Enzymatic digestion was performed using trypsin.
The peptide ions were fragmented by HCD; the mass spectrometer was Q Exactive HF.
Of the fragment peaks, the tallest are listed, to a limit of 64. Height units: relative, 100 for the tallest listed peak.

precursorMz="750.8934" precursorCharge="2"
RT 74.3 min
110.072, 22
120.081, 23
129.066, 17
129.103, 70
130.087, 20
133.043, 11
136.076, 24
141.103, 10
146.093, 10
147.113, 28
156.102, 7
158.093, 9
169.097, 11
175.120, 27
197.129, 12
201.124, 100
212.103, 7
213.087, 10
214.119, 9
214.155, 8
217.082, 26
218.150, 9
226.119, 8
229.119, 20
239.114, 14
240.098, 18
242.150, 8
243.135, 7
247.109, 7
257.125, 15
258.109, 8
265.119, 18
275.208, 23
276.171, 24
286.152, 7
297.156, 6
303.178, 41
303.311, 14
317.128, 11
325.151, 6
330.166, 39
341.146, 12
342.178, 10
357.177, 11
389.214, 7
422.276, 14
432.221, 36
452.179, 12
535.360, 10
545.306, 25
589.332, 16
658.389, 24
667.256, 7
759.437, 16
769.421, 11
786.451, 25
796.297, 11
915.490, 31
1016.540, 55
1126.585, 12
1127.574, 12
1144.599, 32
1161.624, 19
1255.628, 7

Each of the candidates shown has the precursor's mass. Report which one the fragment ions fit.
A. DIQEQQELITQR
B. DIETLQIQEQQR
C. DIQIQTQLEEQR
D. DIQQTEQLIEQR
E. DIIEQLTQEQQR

D
Ion types: b and y; matched: 6 for A, 3 for B, 6 for C, 11 for D and 3 for E.

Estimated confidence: 90%
Peak identities:
  175.120 y1
  303.178 y2
  432.221 y3
  545.306 y4
  658.389 y5
  786.451 y6
  915.490 y7
  1016.540 y8
  1144.599 y9
  229.119 b2
  357.177 b3
  158.093 y1-NH3
  286.152 y2-NH3
  769.421 y6-NH3
  1126.585 y9-H2O
  1127.574 y9-NH3
  1255.628 y10-NH3
  201.124 a2
  214.155 int. IQ-CO
  240.098 int. EQ-H2O
  242.150 int. IQ
  243.135 int. IE
  257.125 int. QQ
  258.109 int. EQ